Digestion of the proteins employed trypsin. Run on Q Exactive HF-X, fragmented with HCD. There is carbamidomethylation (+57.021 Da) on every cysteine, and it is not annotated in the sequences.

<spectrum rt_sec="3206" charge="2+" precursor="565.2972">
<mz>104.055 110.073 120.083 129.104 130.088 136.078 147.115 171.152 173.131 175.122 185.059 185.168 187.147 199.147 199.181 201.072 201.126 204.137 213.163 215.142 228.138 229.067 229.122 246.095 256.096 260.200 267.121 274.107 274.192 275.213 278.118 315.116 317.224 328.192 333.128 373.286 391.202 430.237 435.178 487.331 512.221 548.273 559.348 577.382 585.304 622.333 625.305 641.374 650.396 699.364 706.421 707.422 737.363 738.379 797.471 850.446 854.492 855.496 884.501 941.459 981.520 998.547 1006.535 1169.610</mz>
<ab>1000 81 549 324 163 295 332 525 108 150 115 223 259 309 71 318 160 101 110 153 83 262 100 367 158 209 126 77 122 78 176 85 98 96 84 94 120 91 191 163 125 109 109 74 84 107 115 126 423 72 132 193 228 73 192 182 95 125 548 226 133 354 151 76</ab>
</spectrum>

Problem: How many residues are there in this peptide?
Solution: The peptide is 9 residues long.

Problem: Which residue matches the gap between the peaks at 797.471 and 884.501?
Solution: That is a gap of 87.030, so it matches serine (S) (residue mass 87.032).

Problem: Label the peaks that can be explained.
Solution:
mz,ion
104.055,Imm-M
120.083,Imm-F
884.501,y7
650.396,y5
246.095,b2
998.547,y8
147.115,y1
129.104,y1-18
136.078,Imm-Y
229.067,b2-17
260.200,y2
797.471,y6
278.118,internal-YN
487.331,y4
130.088,y1-17
981.520,y8-17
512.221,internal-NSFY
391.202,internal-YNI
373.286,y3
315.116,b3-18
333.128,b3
228.138,internal-NI

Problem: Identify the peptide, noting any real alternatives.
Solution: MNSFYNILK - 0.99